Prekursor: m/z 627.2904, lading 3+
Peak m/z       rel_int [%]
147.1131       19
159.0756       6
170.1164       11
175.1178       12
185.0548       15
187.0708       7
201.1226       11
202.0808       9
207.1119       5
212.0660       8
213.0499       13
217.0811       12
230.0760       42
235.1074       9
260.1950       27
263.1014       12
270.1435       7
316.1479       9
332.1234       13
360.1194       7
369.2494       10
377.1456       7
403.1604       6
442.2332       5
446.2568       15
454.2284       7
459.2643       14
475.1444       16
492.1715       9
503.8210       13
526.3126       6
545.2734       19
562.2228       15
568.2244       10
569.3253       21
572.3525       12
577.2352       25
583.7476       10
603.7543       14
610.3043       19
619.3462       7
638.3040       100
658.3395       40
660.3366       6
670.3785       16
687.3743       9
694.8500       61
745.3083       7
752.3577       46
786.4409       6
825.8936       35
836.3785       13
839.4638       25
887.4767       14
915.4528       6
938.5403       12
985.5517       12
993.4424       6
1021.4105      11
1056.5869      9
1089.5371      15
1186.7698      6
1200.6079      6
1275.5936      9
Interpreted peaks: y12++ at 638.30, y13++ at 694.85, y14++ at 752.36, b2 at 230.08, y6 at 658.34, y15++ at 825.89, y2 at 260.20, y10++ at 545.27, y1 at 147.11, b4-NH3 at 475.14, y10 at 1089.54, y4 at 446.26, y8 at 887.48, b2-NH3 at 213.05, internal ES at 217.08, internal FD at 263.10, a2 at 202.08, b4 at 492.17, y12 at 1275.59, internal FD-CO at 235.11, b2-H2O at 212.07, b3 at 377.15, b3-NH3 at 360.12, internal GE at 187.07, y7 at 786.44, internal GE-CO at 159.08
First choice: DNFDLGESDTKPDGELK, probability 99%
Mods: none; Intensity explained: 57%; Cleavages seen: 11 of 16; Neutral mass: 1878.849 Da; Residues whose order the peaks leave open: D1-N2, G6-E7, S8-D9, P12-D13, G14-E15

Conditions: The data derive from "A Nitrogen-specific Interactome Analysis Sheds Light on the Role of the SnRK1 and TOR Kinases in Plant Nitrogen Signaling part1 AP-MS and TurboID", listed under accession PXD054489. Sample species: Arabidopsis thaliana. Recorded for this sample: strain: PSB-D cell culture; material: cell suspension culture cells. Peptides were produced with trypsin as the protease. Instrument of acquisition: Q Exactive.